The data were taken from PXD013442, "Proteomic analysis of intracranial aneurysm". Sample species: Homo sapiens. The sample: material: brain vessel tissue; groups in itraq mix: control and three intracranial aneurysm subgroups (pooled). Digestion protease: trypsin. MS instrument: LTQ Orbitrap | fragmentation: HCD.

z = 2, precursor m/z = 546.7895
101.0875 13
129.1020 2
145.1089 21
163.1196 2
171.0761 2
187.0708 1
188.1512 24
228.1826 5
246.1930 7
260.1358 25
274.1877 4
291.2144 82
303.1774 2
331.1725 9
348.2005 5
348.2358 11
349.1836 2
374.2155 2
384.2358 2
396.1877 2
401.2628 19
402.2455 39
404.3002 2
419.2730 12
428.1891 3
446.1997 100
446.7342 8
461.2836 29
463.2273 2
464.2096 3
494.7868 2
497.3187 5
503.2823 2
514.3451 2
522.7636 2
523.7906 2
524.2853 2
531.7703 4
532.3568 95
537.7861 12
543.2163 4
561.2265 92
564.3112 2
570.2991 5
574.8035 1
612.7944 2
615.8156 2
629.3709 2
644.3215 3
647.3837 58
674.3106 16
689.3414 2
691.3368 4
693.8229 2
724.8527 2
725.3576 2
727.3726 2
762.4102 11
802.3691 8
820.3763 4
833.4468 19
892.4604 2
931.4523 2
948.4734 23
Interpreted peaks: 446.1997 = b3, 532.3568 = y3, 561.2265 = b4, 291.2144 = y1, 647.3837 = y4, 402.2455 = y2-NH3, 260.1358 = b1, 145.1089 = intact tag, 401.2628 = y2-H2O, 833.4468 = y6, 674.3106 = b5, 419.2730 = y2, 537.7861 = precursor-H2O 2+, 762.4102 = y5, 331.1725 = b2, 802.3691 = b6, 274.1877 = y1-NH3, 543.2163 = b4-H2O, 428.1891 = b3-H2O, 303.1774 = a2, 629.3709 = y4-H2O, 514.3451 = y3-H2O, 187.0708 = internal AD
First choice: [+144.1021]-DADDLQK[+144.1021] [confident, 99%]
Modified residues: an iTRAQ 4-plex tag on the N-terminus and an iTRAQ 4-plex tag on K7
Elemental formula: C40[13C]6H77N11[15N]2O17
Calculated mass: 1091.5702 Da
Bonds covered: 6 of 6
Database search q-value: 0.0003
From protein: Apolipoprotein E (APOE, P02649)
Residues: 169-175
Neutral mass: 1091.564 Da
Residues the ladder does not order: none